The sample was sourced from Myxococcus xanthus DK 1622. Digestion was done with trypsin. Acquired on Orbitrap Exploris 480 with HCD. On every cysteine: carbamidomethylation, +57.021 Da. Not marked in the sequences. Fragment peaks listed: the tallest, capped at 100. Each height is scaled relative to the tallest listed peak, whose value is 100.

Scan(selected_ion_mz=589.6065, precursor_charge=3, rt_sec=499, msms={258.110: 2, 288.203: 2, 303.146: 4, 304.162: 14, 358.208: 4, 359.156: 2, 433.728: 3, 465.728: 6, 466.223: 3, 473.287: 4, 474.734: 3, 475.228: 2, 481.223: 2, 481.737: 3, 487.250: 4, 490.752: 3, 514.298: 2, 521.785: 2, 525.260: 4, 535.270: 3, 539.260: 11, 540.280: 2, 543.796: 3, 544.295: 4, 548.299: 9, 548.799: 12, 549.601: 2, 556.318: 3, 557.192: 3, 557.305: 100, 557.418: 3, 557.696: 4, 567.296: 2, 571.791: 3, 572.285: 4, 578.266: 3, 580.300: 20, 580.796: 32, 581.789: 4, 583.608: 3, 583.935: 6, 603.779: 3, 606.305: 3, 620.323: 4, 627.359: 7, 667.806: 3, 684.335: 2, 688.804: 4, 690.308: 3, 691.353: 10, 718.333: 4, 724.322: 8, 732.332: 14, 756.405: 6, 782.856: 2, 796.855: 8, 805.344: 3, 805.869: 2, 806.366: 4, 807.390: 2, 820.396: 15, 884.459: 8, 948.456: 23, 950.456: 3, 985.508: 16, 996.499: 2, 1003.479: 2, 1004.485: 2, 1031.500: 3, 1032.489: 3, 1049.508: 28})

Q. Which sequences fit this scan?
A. YRASGAAERDEQEER (confidence 99%)

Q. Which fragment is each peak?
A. 304.16 y2, 690.31 y5, 805.34 y6, 481.22 y7++, 688.80 y12++, 724.32 y13++, 535.27 b5, 606.31 b6, 806.37 b8, 481.74 b9++, 539.26 b10++, 603.78 b11++, 667.81 b12++, 732.33 b13++, 796.86 b14++, 303.15 b2-NH3, 583.61 prec-H2O+++, 583.94 prec-NH3+++

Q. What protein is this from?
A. Small ribosomal subunit protein uS2 (rpsB, Q1D1H9), residues 231 to 245.

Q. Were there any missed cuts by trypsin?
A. Uncut after R2 and R9; total 2.

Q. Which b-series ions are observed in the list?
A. b5, b6, b8, b9, b10, b11, b12, b13 and b14.

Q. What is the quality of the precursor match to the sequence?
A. Error -0.2 ppm vs. calculated m/z 589.6066.